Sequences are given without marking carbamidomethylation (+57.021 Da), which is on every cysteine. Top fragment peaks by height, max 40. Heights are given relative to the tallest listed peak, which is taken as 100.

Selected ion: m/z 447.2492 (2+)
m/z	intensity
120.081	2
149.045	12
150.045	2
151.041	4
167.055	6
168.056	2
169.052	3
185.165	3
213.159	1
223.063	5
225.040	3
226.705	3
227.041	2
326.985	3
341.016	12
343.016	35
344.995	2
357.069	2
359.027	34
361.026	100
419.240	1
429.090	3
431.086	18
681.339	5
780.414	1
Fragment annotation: 419.24 is y3; 681.34 is y5; 780.41 is y6; 213.16 is b2; 185.17 is a2; 120.08 is Imm-F
Call: LVFDLMR (confidence 40%)

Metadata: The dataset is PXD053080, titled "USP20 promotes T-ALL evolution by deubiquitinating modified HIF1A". The sample was taken from Homo sapiens. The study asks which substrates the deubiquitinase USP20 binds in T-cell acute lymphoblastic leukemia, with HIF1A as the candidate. Experimental condition: material: cell lysate immunoprecipitate; genotype: USP20-Flag overexpression; treatment: anti-Flag (USP20-Flag) pull-down. enzyme=trypsin. For these measurements the instrument was Orbitrap Exploris 480. Charge deconvolution was applied to those fragments whose charge was readable.